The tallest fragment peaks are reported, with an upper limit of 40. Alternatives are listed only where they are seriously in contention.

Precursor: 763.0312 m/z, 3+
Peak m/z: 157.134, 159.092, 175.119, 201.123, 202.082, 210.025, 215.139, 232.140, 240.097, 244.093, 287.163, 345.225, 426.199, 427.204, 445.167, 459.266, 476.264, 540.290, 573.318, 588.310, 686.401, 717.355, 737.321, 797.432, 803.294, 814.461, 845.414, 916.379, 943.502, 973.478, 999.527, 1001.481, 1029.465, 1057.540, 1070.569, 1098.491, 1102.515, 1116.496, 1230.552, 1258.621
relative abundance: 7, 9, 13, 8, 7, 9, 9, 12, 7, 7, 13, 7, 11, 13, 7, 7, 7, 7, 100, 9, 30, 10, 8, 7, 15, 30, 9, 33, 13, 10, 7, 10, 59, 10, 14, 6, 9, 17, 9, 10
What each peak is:
y1 175.119
internal-IS 201.123
internal-SN 202.082
y2 232.140
internal-DQ 244.093
y5 2+ 287.163
y3 345.225
internal-SNNE 445.167
y4 476.264
y5 573.318
y6 686.401
b12 2+ 737.321
y7-NH3 797.432
b6 803.294
y7 814.461
b7 916.379
y8 943.502
b8 1029.465
y9 1057.540
b9-H2O 1098.491
b9 1116.496
b10 1230.552
y11 1258.621
Candidate peptides:
- (ac)-MDDQRDLISNNEQLPMLGR (prob. 99%)
Modifications: acetylation on the N-terminus
Molecular formula: C93H155N29O34S2
Theoretical neutral mass: 2286.0733 Da
Precursor mass error: -0.7 ppm
Bonds covered: 13 of 18
Organism: Homo sapiens
Residues whose order the peaks leave open: M1-D6

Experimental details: Taxon: Homo sapiens. Sample details: material: lung tissue; clinical group: lung adenocarcinoma tumor; method: nanoLC-MS/MS, Q Exactive Plus, data-dependent, label-free. Fragmentation was carried out by HCD.